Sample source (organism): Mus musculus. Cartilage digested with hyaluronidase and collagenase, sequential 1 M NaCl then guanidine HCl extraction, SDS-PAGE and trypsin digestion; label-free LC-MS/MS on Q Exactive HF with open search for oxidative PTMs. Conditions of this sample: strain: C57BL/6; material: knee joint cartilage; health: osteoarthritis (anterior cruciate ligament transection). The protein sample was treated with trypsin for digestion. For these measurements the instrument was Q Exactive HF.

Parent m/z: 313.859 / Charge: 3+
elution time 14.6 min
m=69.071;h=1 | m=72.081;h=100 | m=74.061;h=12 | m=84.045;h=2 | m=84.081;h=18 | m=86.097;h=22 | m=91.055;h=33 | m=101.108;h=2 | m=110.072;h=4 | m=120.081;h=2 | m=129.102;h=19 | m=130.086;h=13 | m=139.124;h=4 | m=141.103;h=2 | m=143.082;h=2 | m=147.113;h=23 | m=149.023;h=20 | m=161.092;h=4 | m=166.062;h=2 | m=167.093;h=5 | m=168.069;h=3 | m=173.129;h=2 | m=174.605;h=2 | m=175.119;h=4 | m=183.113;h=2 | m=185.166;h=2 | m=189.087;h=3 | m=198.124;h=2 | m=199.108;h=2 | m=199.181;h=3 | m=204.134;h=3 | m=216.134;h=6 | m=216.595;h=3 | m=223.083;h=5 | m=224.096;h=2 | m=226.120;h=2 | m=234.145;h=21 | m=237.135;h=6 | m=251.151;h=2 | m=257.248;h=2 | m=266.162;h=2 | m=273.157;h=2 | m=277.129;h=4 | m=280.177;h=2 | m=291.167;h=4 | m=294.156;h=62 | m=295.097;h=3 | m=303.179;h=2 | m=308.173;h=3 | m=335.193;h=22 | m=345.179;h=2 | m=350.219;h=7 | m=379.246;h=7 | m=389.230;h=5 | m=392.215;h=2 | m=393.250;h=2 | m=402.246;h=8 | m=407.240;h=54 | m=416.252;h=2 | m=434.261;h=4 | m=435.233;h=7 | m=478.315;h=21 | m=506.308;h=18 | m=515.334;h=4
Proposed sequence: (cam)-VHIVVTSK
Posterior probability: 0.50
Could also be: VH(cam)IVVTSK (0.25); anything else (0.25)
The doubt is over which residue is modified.
Peak assignments for the leading candidate:
  147.113 y1
  74.061 y1^2+
  234.145 y2
  335.193 y3
  434.261 y4
  294.156 b2
  407.240 b3
  506.308 b4
  130.086 y1-NH3
  216.134 y2-H2O
  416.252 y4-H2O
  389.230 b3-H2O
  129.102 a1
  266.162 a2
  379.246 a3
  478.315 a4
  161.092 TS-CO internal
  189.087 TS internal
  251.151 HI internal
  350.219 HIV internal
  72.081 imm(V)
  84.081 imm(K-NH3)
  86.097 imm(L/I)
  101.108 imm(K)
  110.072 imm(H)